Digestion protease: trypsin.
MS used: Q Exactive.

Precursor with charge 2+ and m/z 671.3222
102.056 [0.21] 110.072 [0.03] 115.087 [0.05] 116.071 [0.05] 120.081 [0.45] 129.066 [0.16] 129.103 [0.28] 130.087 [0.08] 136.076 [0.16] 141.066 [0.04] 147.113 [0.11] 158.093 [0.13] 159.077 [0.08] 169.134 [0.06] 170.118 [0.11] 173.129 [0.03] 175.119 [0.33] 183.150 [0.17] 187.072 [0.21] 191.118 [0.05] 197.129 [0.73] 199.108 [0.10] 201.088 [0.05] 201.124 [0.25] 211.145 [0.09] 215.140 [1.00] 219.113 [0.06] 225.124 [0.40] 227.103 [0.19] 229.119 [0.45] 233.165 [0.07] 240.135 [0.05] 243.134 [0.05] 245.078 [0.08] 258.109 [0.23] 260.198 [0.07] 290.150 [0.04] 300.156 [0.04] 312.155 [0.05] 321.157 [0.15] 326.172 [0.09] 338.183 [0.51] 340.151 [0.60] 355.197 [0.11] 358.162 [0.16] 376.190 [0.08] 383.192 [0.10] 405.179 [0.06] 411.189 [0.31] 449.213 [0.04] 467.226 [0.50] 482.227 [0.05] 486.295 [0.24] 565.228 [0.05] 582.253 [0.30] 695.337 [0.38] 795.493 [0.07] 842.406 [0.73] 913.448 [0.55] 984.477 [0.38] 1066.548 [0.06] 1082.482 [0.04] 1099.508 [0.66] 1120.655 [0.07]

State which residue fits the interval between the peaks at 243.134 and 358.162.
It works out to 115.028, which fits aspartate (D) (residue mass 115.027).

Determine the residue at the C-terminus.
R (arginine).

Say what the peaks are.
102.056	a1
120.081	F immonium
136.076	Y immonium
158.093	y1-NH3
159.077	DA-CO internal
175.119	y1
187.072	DA internal
191.118	AF-CO internal
201.124	ID-CO internal
215.140	a2
219.113	AF internal
225.124	b2-H2O
229.119	ID internal
243.134	b2
245.078	DE internal
258.109	DAA internal
290.150	AAF internal
300.156	IDA internal
321.157	y2-NH3
338.183	y2
340.151	b3-H2O
358.162	b3
376.190	FID internal
405.179	DAAF internal
411.189	b4-H2O
449.213	y3-H2O
467.226	y3
482.227	b5-H2O
565.228	y4-NH3
582.253	y4
695.337	y5
842.406	y6
913.448	y7
984.477	y8
1082.482	y9-NH3
1099.508	y9

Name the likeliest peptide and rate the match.
EIDAAFIDEYR
How sure: confident